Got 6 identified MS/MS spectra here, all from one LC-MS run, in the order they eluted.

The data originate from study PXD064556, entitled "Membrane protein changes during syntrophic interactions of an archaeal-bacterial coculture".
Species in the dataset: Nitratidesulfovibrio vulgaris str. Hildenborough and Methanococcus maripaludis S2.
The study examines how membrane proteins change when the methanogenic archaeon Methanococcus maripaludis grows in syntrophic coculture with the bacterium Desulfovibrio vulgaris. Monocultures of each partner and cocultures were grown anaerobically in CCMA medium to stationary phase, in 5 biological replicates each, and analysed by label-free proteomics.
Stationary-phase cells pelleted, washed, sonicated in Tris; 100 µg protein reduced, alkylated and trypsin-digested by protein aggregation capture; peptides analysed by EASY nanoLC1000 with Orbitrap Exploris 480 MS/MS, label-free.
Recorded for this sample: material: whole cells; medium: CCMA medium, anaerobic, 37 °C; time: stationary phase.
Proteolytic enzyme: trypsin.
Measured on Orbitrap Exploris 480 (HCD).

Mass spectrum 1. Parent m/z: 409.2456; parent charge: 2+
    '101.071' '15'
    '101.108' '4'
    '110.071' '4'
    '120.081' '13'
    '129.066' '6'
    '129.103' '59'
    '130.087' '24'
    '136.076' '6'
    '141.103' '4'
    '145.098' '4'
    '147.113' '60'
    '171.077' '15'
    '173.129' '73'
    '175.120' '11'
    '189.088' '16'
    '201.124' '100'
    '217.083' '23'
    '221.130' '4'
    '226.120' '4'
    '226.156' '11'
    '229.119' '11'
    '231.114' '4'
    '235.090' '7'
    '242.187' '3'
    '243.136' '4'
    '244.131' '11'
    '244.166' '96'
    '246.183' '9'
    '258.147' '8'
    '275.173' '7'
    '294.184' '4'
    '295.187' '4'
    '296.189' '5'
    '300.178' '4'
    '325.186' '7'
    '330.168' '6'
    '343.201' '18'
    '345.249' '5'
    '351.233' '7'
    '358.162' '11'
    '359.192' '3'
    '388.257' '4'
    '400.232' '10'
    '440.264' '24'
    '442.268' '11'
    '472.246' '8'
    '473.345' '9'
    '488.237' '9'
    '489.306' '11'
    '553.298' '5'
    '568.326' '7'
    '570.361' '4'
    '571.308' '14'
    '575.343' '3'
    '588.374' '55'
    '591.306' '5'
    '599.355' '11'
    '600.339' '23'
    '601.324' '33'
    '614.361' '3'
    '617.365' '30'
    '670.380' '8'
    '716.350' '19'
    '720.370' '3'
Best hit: SIQTIQK
Posterior probability: 99%
Calculated monoisotopic mass: 816.4705 Da | Intensity explained: 46% | Bond coverage: 5 of 6 | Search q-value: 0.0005 | Organism: Methanococcus maripaludis | Order not fixed by the main ion series: S1-I2
Labelled peaks:
| m/z | ion |
|---|---|
| 147.113 | y1 +K |
| 275.173 | y2 +Q |
| 388.257 | y3 +I |
| 489.306 | y4 +T |
| 617.365 | y5 +Q |
| 201.124 | b2 +SI |
| 129.103 | y1-H2O |
| 130.087 | y1-NH3 |
| 258.147 | y2-NH3 |
| 599.355 | y5-H2O |
| 600.339 | y5-NH3 |
| 300.178 | y5-H2O^2+ |
| 173.129 | a2 |
| 325.186 | internal-IQT-H2O |
| 343.201 | internal-IQT |
| 101.071 | Q immonium |
| 101.108 | K immonium |
Further peaks fit a co-eluting peptide: TDLEDPK, 2+, precursor 409.20. Ions: b2 217.083, y2 244.166, b3 330.168, y3 359.192, y4 488.237, y5 601.324, y6 716.350

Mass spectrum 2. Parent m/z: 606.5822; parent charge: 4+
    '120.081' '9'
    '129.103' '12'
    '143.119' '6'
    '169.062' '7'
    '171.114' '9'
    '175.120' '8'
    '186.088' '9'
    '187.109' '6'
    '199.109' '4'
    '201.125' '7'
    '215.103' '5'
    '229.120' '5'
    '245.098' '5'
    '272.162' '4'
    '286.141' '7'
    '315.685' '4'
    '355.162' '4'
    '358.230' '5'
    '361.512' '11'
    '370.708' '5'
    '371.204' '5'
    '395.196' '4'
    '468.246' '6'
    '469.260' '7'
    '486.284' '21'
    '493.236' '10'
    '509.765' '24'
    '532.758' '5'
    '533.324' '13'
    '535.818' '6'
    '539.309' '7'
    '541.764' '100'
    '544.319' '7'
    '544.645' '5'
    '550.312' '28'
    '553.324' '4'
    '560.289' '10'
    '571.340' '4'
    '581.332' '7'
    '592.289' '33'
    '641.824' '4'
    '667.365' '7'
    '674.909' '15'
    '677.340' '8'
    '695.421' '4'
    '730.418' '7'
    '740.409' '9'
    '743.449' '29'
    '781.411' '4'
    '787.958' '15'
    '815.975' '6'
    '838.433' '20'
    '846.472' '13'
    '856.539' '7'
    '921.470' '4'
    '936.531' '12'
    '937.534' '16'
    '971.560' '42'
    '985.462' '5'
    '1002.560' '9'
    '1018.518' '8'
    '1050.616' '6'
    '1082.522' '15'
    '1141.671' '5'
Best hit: AGIKYPLIDVAVTPM(+15.99)GNGAGHAVR
Posterior probability: 99%
Calculated monoisotopic mass: 2422.2791 Da | Intensity explained: 66% | Bond coverage: 14 of 23 | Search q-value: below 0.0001 | Organism: Methanococcus maripaludis | Order not fixed by the main ion series: A1-P6, G18-A19, G20-V23
Labelled peaks:
| m/z | ion |
|---|---|
| 175.120 | y1 +R |
| 539.309 | y5 |
| 667.365 | y7 +GA |
| 781.411 | y8 +N |
| 838.433 | y9 +G |
| 985.462 | y10 +M(+15.99) |
| 493.236 | y10^2+ |
| 1082.522 | y11 +P |
| 541.764 | y11^2+ |
| 361.512 | y11^3+ |
| 592.289 | y12^2+ +T |
| 395.196 | y12^3+ |
| 641.824 | y13^2+ +V |
| 677.340 | y14^2+ +A |
| 315.685 | b6^2+ |
| 743.449 | b7 +L |
| 856.539 | b8 +I |
| 971.560 | b9 +D |
| 486.284 | b9^2+ |
| 535.818 | b10^2+ +V |
| 1141.671 | b11 +A |
| 571.340 | b11^2+ |
| 921.470 | y10-CH4SO |
| 509.765 | y11-CH4SO^2+ |
| 560.289 | y12-CH4SO^2+ |
| 1018.518 | y20-H2O^2+ |
| 143.119 | internal-GI-CO |
| 171.114 | internal-GI |
| 186.088 | internal-GAG |
| 187.109 | internal-DV-CO |
| 199.109 | internal-TP |
| 201.125 | internal-VT |
| 215.103 | internal-DV |
| 229.120 | internal-ID |
| 245.098 | internal-PM(+15.99) |
| 272.162 | internal-AVT |
| 286.141 | internal-DVA |

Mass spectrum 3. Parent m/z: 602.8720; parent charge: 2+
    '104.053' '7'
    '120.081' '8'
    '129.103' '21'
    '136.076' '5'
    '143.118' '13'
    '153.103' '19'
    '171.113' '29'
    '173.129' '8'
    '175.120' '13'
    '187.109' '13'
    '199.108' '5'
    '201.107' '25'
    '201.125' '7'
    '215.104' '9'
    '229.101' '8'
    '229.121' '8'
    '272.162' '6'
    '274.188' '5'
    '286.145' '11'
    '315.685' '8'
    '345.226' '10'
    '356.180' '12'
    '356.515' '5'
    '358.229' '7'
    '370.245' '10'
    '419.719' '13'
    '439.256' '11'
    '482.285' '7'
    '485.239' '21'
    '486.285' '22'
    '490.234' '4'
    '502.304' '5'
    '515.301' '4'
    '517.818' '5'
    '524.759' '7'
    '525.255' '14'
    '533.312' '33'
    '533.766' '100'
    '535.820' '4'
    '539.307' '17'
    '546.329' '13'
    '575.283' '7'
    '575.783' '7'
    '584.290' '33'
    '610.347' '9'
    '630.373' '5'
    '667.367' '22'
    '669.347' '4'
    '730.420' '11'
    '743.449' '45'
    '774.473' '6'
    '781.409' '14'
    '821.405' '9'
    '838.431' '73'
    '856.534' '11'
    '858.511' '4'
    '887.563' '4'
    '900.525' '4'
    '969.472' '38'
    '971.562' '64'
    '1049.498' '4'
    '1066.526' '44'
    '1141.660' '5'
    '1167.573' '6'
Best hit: IGFLDKLAVTK
Posterior probability: 90%
Calculated monoisotopic mass: 1203.7227 Da | Intensity explained: 13% | Bond coverage: 5 of 10 | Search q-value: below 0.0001 | Organism: Methanococcus maripaludis | Order not fixed by the main ion series: D5-A8, V9-K11
Labelled peaks:
| m/z | ion |
|---|---|
| 774.473 | y7 |
| 887.563 | y8 +L |
| 517.818 | y9^2+ +F |
| 546.329 | y10^2+ +G |
| 171.113 | b2 +IG |
| 858.511 | b8 |
| 129.103 | y1-H2O |
| 153.103 | b2-H2O |
| 143.118 | a2 |
| 120.081 | F immonium |
Further peaks fit a co-eluting peptide: AGIKYPLIDVAVTPMGNGAGHAVR, 4+, precursor 602.58. Ions: y1 175.120, y2 274.188, y3 345.226, b4 370.245, y4 482.285, b5 533.312, y5 539.307, y6 610.347, y7 667.367, b7 743.449, y8 781.409, y9 838.431, b8 856.534, y10 969.472, b9 971.562, y11 1066.526, b11 1141.660, y12 1167.573

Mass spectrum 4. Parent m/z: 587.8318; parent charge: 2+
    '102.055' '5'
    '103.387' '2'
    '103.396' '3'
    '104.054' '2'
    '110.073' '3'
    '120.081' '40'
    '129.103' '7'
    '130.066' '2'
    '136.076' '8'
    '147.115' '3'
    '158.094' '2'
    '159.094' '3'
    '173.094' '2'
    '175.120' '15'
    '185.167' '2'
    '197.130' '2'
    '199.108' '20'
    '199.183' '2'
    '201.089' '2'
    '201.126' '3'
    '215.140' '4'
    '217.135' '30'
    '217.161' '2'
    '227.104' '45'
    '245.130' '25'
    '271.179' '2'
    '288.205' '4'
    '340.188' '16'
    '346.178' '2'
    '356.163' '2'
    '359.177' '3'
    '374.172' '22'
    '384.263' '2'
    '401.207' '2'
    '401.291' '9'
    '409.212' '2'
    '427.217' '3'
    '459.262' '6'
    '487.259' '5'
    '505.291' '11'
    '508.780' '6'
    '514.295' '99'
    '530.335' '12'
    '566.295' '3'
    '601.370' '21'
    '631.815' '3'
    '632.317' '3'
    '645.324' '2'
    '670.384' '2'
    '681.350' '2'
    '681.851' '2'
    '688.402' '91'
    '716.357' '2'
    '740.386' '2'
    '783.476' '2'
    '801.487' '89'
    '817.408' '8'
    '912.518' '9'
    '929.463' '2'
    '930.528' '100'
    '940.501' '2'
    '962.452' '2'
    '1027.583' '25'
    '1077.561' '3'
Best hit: FPELSAELLR
Posterior probability: 99%
Calculated monoisotopic mass: 1173.6394 Da | Intensity explained: 89% | Bond coverage: 9 of 9 | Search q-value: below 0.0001 | Organism: Nitratidesulfovibrio vulgaris | Order not fixed by the main ion series: none
Labelled peaks:
| m/z | ion |
|---|---|
| 175.120 | y1 +R |
| 288.205 | y2 +L |
| 401.291 | y3 +L |
| 530.335 | y4 +E |
| 601.370 | y5 +A |
| 688.402 | y6 +S |
| 801.487 | y7 +L |
| 930.528 | y8 +E |
| 1027.583 | y9 +P |
| 514.295 | y9^2+ |
| 245.130 | b2 +FP |
| 374.172 | b3 +E |
| 487.259 | b4 +L |
| 645.324 | b6 +SA |
| 158.094 | y1-NH3 |
| 271.179 | y2-NH3 |
| 384.263 | y3-NH3 |
| 783.476 | y7-H2O |
| 912.518 | y8-H2O |
| 505.291 | y9-H2O^2+ |
| 356.163 | b3-H2O |
| 217.135 | a2 |
| 346.178 | a3 |
| 459.262 | a4 |
| 173.094 | internal-AE-CO |
| 199.108 | internal-PE-CO |
| 201.089 | internal-AE |
| 201.126 | internal-LS |
| 227.104 | internal-PE |
| 340.188 | internal-PEL |
| 401.207 | internal-ELSA |
| 102.055 | E immonium |
| 120.081 | F immonium |

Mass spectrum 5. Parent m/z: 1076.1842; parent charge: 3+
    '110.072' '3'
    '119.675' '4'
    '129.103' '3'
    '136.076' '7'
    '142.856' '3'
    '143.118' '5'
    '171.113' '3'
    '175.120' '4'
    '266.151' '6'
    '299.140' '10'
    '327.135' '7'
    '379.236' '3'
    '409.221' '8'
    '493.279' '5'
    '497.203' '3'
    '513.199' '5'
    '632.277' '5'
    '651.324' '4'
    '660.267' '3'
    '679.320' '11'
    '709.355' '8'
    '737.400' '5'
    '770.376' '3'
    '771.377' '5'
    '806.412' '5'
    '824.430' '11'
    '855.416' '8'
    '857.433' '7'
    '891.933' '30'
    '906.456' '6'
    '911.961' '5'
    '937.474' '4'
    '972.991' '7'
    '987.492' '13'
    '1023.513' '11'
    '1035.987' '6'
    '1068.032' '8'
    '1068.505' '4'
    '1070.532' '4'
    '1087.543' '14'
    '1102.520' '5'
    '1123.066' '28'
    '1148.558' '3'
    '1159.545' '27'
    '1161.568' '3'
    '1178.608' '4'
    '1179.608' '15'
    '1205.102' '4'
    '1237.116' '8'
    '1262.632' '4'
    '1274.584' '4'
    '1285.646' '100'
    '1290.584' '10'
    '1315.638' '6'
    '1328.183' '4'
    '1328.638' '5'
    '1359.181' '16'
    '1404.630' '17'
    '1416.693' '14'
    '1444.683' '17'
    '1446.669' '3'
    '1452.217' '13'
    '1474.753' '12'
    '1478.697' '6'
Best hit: GLTGNEMDIRLDEPPAINMGDYSTNISFR
Posterior probability: 99%
Calculated monoisotopic mass: 3225.5071 Da | Intensity explained: 38% | Bond coverage: 16 of 28 | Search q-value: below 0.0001 | Organism: Methanococcus maripaludis | Order not fixed by the main ion series: G1-L2, T3-D8, R10-D12, P15-A16, T24-I26, S27-F28
Labelled peaks:
| m/z | ion |
|---|---|
| 175.120 | y1 +R |
| 409.221 | y3 +SF |
| 737.400 | y6 +TNI |
| 824.430 | y7 +S |
| 987.492 | y8 +Y |
| 1102.520 | y9 +D |
| 1159.545 | y10 +G |
| 1290.584 | y11 +M |
| 1404.630 | y12 +N |
| 891.933 | y16^2+ |
| 1148.558 | y20^2+ |
| 1205.102 | y21^2+ +I |
| 171.113 | b2 +GL |
| 1315.638 | b12 |
| 1444.683 | b13 +E |
| 771.377 | b14^2+ +P |
| 855.416 | b16^2+ +PA |
| 911.961 | b17^2+ +I |
| 806.412 | y7-H2O |
| 143.118 | a2 |
| 1416.693 | a13 |
| 266.151 | internal-PPA |
| 379.236 | internal-PPAI |
| 493.279 | internal-PPAIN |
| 136.076 | Y immonium |

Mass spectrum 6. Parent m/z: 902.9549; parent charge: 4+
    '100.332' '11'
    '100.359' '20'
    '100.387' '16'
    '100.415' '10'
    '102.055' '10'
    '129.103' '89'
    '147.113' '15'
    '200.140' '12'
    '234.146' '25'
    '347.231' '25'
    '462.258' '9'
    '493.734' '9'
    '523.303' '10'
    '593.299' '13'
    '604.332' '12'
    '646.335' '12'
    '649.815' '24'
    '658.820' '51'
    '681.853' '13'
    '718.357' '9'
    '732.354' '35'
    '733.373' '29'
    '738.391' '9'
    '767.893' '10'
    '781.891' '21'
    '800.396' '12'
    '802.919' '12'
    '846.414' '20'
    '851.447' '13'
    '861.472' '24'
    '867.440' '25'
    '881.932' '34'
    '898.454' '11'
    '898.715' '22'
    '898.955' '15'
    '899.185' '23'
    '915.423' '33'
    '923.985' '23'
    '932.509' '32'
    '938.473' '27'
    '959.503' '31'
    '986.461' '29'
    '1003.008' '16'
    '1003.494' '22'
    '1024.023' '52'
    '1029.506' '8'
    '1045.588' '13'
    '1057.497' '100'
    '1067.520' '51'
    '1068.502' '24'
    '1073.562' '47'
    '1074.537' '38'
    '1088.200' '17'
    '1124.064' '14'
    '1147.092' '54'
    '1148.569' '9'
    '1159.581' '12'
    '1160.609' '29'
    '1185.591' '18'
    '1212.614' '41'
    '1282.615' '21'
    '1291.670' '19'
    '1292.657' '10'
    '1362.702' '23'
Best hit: AGAERVSEDAAKMFVEALEEIAMDIAKEAADLSK
Posterior probability: 99%
Calculated monoisotopic mass: 3607.7750 Da | Intensity explained: 81% | Bond coverage: 24 of 33 | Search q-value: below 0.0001 | Organism: Methanococcus maripaludis | Order not fixed by the main ion series: A1-E8, M23-D24
Labelled peaks:
| m/z | ion |
|---|---|
| 147.113 | y1 +K |
| 234.146 | y2 +S |
| 347.231 | y3 +L |
| 462.258 | y4 +D |
| 604.332 | y6 +AA |
| 733.373 | y7 +E |
| 861.472 | y8 +K |
| 932.509 | y9 +A |
| 1045.588 | y10 +I |
| 523.303 | y10^2+ |
| 1291.670 | y12 +MD |
| 646.335 | y12^2+ |
| 1362.702 | y13 +A |
| 681.853 | y13^2+ |
| 738.391 | y14^2+ +I |
| 802.919 | y15^2+ +E |
| 867.440 | y16^2+ +E |
| 923.985 | y17^2+ +L |
| 959.503 | y18^2+ +A |
| 1024.023 | y19^2+ +E |
| 1073.562 | y20^2+ +V |
| 1147.092 | y21^2+ +F |
| 1212.614 | y22^2+ +M |
| 851.447 | y23^3+ +K |
| 800.396 | b8 |
| 915.423 | b9 +D |
| 986.461 | b10 +A |
| 493.734 | b10^2+ |
| 1057.497 | b11 +A |
| 1185.591 | b12 +K |
| 593.299 | b12^2+ |
| 658.820 | b13^2+ +M |
| 732.354 | b14^2+ +F |
| 781.891 | b15^2+ +V |
| 846.414 | b16^2+ +E |
| 881.932 | b17^2+ +A |
| 938.473 | b18^2+ +L |
| 1067.520 | b20^2+ +EE |
| 1124.064 | b21^2+ +I |
| 1159.581 | b22^2+ +A |
| 1282.615 | b24^2+ +MD |
| 1088.200 | b31^3+ |
| 129.103 | y1-H2O |
| 649.815 | b13-H2O^2+ |
| 1029.506 | a11 |
| 898.454 | parent-H2O^4+ |
| 200.140 | internal-AK |
| 102.055 | E immonium |